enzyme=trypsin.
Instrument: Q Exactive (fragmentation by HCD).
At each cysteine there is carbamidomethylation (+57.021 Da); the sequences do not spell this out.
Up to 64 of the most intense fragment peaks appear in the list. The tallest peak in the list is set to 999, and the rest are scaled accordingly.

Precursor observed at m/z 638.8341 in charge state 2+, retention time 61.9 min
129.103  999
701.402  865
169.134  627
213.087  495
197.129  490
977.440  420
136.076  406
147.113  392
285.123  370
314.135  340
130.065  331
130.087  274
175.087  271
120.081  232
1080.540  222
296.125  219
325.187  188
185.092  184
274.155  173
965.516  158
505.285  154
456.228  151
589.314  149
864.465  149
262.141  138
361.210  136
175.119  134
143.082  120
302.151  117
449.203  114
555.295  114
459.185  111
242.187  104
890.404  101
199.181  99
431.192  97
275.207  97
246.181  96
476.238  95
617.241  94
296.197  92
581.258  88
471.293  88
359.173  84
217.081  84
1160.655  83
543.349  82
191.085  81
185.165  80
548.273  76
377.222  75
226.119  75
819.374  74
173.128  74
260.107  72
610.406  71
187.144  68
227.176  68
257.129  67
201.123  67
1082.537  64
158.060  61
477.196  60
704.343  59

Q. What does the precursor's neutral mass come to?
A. 1275.654 Da = 2 × (m/z − 1.00728).

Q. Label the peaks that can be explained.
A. 147.113 (y1 +K), 246.181 (y2 +V), 377.222 (y3 +M), 505.285 (y5 +GA), 701.402 (y7 +PV), 864.465 (y8 +Y), 965.516 (y9 +T), 1080.540 (y10 +D), 197.129 (b2 +VP), 129.103 (y1-H2O), 130.087 (y1-NH3), 169.134 (a2), 260.107 (internal GAM), 296.125 (internal PDT-H2O), 302.151 (internal AMV), 314.135 (internal PDT), 325.187 (internal PVGA), 359.173 (internal VGAM), 456.228 (internal PVGAM), 477.196 (internal PDTY), 555.295 (internal PVGAMV), 136.076 (immonium Y)

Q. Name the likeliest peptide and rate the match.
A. VPDTYPVGAMVK
Assignment confidence: 99%
Also possible: none close

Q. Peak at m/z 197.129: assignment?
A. The peak at m/z 197.129 is the ion b2, which here means the first 2 residues (VP), charge 1+.

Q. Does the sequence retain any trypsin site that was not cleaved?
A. No missed sites.

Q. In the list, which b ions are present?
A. b2.

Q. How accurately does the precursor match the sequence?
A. The calculated m/z is 638.8339, so the error is +0.3 ppm.